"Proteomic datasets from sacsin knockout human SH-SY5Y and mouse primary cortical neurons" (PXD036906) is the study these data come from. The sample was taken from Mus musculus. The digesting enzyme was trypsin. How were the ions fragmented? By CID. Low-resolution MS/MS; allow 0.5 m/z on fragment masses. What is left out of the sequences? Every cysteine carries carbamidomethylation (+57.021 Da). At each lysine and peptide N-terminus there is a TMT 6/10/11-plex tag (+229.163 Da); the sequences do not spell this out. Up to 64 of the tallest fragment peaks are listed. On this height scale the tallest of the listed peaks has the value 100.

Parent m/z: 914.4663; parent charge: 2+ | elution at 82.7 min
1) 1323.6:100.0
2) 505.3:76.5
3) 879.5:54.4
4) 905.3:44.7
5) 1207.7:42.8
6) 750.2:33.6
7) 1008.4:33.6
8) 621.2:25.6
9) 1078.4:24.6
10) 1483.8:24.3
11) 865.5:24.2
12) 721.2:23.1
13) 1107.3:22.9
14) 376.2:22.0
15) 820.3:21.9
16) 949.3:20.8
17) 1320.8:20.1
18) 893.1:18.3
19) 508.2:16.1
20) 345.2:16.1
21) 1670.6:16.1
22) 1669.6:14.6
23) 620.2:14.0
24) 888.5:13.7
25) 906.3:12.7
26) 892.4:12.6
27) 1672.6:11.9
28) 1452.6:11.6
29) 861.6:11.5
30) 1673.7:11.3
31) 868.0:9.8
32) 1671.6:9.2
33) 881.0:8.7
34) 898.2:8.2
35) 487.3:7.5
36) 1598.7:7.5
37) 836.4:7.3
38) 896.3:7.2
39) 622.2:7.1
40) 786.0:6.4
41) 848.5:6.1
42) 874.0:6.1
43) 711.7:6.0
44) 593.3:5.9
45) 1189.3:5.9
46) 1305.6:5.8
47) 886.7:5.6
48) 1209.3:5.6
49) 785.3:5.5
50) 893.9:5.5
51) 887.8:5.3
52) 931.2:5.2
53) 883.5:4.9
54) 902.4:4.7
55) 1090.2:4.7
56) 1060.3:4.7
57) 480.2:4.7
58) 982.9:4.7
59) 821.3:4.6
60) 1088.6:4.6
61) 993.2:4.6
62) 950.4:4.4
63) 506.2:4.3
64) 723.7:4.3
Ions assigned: {"345.2": "b1", "376.2": "y1", "480.2": "a2", "487.3": "y2-H2O", "505.3": "y2", "506.2": "y2 isotope", "508.2": "b2", "593.3": "a3", "620.2": "y3", "621.2": "b3", "622.2": "b3 isotope", "721.2": "y4", "750.2": "b4", "820.3": "y5", "821.3": "y5 isotope", "879.5": "b5", "905.3": "p-H2O++", "949.3": "y6", "950.4": "y6 isotope", "1008.4": "b6", "1060.3": "y7-H2O", "1078.4": "y7", "1107.3": "b7", "1189.3": "y8-H2O", "1207.7": "y8", "1305.6": "b9-H2O", "1320.8": "y9", "1323.6": "b9", "1452.6": "b10", "1483.8": "y10"}
Candidate: DYIEEEVTDEK [0.99]
Formula: C74[13C]8H128N14[15N]2O30
Calculated mass: 1826.9191 Da
Explained intensity: 70%
Bonds covered: 10 of 10
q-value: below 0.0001
From protein: Rab3 GTPase-activating protein catalytic subunit (Rab3gap1, Q80UJ7)
Organism: Mus musculus
Measured neutral mass: 1826.918 Da
Residues the ladder does not order: none